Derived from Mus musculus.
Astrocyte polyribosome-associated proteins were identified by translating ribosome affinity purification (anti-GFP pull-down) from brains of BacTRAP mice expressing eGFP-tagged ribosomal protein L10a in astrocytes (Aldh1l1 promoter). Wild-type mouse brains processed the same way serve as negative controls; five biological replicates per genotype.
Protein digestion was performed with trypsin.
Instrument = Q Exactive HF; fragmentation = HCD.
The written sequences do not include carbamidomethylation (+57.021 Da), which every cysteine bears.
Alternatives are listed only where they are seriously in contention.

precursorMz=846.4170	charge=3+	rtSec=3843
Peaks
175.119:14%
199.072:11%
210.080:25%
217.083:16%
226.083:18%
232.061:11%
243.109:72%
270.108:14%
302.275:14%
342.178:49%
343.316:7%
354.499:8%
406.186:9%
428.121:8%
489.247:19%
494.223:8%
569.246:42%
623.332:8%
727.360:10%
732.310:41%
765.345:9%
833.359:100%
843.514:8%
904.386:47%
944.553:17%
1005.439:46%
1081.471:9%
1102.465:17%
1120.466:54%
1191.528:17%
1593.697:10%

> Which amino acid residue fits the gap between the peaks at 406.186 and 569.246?
Difference 163.060, in line with tyrosine (Y) (residue mass 163.063).

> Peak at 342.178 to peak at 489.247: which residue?
The difference is 147.069, which corresponds to phenylalanine (F), residue mass 147.068.

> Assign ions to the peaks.
ion	m/z
y1	175.119
y3	406.186
y4	569.246
y5	732.310
y6	833.359
y7	904.386
y8	1005.439
y9	1120.466
y10	1191.528
y14	1593.697
b2	243.109
b3	342.178
b4	489.247
b7	843.514
b8	944.553
y8-H2O 2+	494.223
y9-H2O	1102.465
b2-NH3	226.083
internal-DT-H2O	199.072
internal-DT	217.083

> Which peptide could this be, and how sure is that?
NQVFLKITSVDTADTATYYCAR, high

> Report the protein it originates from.
Immunoglobulin heavy variable V8-12 (Ighv8-12, A0A0G2JDE1), residues 97 to 118.

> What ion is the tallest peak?
The peak at m/z 833.359 comes from y6, that is, the last 6 residues (TYYCAR), charge 1+.

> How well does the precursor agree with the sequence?
theoretical_mz=846.4162; error=+0.9 ppm.

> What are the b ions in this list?
b2, b3, b4, b7 and b8.